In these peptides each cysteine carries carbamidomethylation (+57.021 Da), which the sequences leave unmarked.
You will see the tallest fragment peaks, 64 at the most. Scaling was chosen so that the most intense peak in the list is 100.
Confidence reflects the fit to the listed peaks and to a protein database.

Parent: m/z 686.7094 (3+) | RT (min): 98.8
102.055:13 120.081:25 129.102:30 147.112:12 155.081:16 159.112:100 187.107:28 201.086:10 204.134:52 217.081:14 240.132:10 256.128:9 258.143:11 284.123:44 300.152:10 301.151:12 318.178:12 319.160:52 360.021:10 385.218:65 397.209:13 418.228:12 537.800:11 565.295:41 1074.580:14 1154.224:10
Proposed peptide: LGSLLAGTAEAPGELIFVN(deam)GK, probability 0.90
Chemical formula: C93H152N22O30
Monoisotopic mass: 2057.1045 Da
Precursor error: +0.9 ppm
Intensity explained: 64%
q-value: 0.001
Precursor neutral mass: 2057.106 Da
Order not fixed by the main ion series: L1-S3, L4-A11, P12-I16
Fragment assignments:
102.055 13 Imm-E
120.081 25 Imm-F
129.102 30 y(1)-H2O
147.112 12 y(1)
155.081 16 int. PG
159.112 100 n/a
187.107 28 y(2)-NH3
201.086 10 int. AE
204.134 52 y(2)
217.081 14 n/a
240.132 10 b(3)-H2O
256.128 9 n/a
258.143 11 b(3)
284.123 44 int. PGE
300.152 10 int. GEL
301.151 12 y(3)-H2O
318.178 12 n/a
319.160 52 y(3)
360.021 10 n/a
385.218 65 n/a
397.209 13 int. PGEL
418.228 12 y(4)
537.800 11 n/a
565.295 41 y(5)
1074.580 14 y(10)
1154.224 10 n/a

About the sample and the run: The study examines the function of DivIVA-domain proteins of Mycobacterium smegmatis, here the interaction partners of Msm5083 in lipid biogenesis. Anti-FLAG immunoprecipitates from a strain expressing 3XFLAG-tagged Msm5083 and from a control strain carrying the empty 3XFLAG vector, both grown 12 h, were compared in four biological replicates each. Conditions of this sample: organism: Mycobacterium smegmatis; material: cell lysate immunoprecipitate; treatment: anti-FLAG pull-down; time: 12 h growth. The protease here was trypsin. Which instrument and fragmentation? orbitrap and HCD.